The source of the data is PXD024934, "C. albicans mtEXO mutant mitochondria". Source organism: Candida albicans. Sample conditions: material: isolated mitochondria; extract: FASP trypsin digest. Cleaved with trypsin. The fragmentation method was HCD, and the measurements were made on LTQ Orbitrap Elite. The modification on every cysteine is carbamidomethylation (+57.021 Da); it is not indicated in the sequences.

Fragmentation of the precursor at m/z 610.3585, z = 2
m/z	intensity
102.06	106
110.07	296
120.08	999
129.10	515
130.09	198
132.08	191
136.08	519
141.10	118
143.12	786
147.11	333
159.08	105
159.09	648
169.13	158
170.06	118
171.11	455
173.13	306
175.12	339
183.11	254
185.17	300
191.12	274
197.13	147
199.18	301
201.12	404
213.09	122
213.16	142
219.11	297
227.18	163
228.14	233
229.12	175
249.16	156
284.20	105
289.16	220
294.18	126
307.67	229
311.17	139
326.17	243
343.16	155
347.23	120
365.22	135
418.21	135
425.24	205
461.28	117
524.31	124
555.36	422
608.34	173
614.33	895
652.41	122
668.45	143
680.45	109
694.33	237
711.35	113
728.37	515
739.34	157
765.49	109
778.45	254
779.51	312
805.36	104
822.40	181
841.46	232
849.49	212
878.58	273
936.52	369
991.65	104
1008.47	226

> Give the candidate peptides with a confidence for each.
1. GLLSAGLFNSIK, probability 99%

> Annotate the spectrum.
mz,ion
147.11,y(1)
347.23,y(3)
461.28,y(4)
608.34,y(5)
778.45,y(7)
849.49,y(8)
425.24,y(8)++
936.52,y(9)
171.11,b(2)
284.20,b(3)
129.10,y(1)-H2O
130.09,y(1)-NH3
143.12,a(2)
120.08,imm. F

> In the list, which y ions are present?
y1, y3, y4, y5, y7, y8 and y9.

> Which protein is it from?
Phosphatidate cytidylyltransferase, mitochondrial (PTH1, A0A1D8PND1), residues 444 to 455.